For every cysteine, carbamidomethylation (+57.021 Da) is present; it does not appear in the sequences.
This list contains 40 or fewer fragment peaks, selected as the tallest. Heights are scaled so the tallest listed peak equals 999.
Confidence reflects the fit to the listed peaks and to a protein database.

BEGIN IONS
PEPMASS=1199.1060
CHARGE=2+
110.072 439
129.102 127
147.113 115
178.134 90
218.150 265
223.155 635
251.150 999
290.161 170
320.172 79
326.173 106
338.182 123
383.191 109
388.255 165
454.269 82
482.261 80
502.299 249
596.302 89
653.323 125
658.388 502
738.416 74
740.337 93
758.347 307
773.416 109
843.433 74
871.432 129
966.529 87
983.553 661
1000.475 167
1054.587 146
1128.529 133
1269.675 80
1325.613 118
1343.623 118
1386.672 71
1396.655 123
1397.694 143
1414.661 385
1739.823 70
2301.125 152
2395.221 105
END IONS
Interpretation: HLSFGTDIEGANTAPLDGVNGIAK [firm, 99%]
Mods: none
Molecular formula: C104H165N29O36
Calculated mass: 2396.1972 Da
Precursor mass error: +0.1 ppm
Explained intensity: 88%
Neutral mass: 2396.197 Da
Labelled peaks:
m/z 110.072: imm(H)
m/z 129.102: y1-H2O
m/z 147.113: y1
m/z 218.150: y2
m/z 223.155: a2
m/z 251.150: b2
m/z 320.172: b3-H2O
m/z 326.173: PLD internal
m/z 338.182: b3
m/z 383.191: PLDG internal
m/z 388.255: y4
m/z 482.261: PLDGV internal
m/z 502.299: y5
m/z 596.302: PLDGVN internal
m/z 658.388: y7
m/z 740.337: b7-H2O
m/z 758.347: b7
m/z 773.416: y8
m/z 843.433: a8
m/z 871.432: b8
m/z 966.529: y10-NH3
m/z 983.553: y10
m/z 1000.475: b9
m/z 1054.587: y11
m/z 1128.529: b11
m/z 1269.675: y13
m/z 1325.613: b13-H2O
m/z 1343.623: b13
m/z 1386.672: a14
m/z 1396.655: b14-H2O
m/z 1414.661: b14
m/z 1739.823: b17

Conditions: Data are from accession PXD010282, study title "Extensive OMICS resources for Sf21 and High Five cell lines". The study's record names Spodoptera frugiperda and Trichoplusia ni. Sample details: strain: Sf21; material: cells; extract: tryptic peptides, high pH reversed-phase prefractionated; method: MaxQuant Andromeda peak list, HCD FTMS. Digested with trypsin. Processing: isotope clusters collapsed and converted to charge 1; other peaks left as measured.